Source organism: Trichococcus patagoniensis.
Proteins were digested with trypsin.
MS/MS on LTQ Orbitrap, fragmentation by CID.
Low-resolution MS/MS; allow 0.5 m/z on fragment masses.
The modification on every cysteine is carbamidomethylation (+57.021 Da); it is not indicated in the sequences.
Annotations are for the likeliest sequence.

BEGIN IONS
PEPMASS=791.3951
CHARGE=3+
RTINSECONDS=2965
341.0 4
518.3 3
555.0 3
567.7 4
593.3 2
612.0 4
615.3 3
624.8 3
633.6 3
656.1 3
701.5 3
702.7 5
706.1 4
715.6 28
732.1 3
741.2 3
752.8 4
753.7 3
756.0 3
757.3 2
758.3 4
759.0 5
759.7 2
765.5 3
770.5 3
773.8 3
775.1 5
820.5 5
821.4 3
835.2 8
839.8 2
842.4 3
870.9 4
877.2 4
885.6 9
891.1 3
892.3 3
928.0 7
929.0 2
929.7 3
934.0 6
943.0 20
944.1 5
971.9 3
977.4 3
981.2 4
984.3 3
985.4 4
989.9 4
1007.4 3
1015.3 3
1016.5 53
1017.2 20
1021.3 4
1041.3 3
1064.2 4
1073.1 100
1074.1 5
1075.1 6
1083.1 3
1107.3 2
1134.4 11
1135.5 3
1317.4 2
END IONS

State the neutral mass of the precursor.
2371.163 Da, calculated as (m/z − 1.00728) × 3.

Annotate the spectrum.
- y4, 518.3
- y12 2+, 706.1
- y13 2+, 770.5
- y15 2+, 885.6
- b16 2+, 928.0
- y16 2+, 943.0
- b17 2+, 977.4
- y17 2+, 1016.5
- y18 2+, 1073.1

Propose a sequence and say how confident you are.
NIIM(+15.99)DETENQLSHEIAVMIR
ID confidence: very strong, 99%